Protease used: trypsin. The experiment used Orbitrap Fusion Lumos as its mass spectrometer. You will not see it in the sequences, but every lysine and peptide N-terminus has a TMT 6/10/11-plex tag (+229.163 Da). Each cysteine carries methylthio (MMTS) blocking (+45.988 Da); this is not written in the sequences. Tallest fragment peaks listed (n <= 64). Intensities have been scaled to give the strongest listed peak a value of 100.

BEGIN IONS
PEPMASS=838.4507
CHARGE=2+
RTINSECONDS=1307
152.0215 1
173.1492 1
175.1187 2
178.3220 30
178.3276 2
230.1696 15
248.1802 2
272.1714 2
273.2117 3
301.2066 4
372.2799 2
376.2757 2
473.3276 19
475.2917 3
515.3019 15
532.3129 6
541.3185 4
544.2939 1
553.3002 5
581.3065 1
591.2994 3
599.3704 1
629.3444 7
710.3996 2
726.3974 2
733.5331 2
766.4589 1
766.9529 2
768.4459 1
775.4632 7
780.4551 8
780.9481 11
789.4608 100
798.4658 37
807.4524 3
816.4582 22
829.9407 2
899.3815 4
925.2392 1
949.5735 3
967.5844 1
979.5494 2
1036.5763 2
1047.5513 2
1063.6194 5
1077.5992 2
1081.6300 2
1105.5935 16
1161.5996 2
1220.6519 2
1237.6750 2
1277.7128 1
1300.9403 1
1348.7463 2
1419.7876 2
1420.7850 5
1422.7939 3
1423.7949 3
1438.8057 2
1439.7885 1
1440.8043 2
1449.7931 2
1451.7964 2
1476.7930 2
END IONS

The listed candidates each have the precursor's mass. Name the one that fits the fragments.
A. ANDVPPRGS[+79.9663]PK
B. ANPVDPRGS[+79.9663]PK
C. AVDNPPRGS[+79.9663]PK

Answer C: AVDNPPRGS[+79.9663]PK.

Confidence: 0.99
Peak annotations:
376.2757	y1
473.3276	y2
1047.5513	y7
1161.5996	y8
581.3065	y8^2
301.2066	b1
515.3019	b3
629.3444	b4
726.3974	b5
979.5494	b7
1036.5763	b8
599.3704	y4-98
949.5735	y7-98
475.2917	y7-98^2
1063.6194	y8-98
532.3129	y8-98^2
1277.7128	y10-98
1105.5935	b9-98
553.3002	b9-98^2
273.2117	a1
372.2799	a2
789.4608	parent-98^2
829.9407	parent-17^2
230.1696	tag ion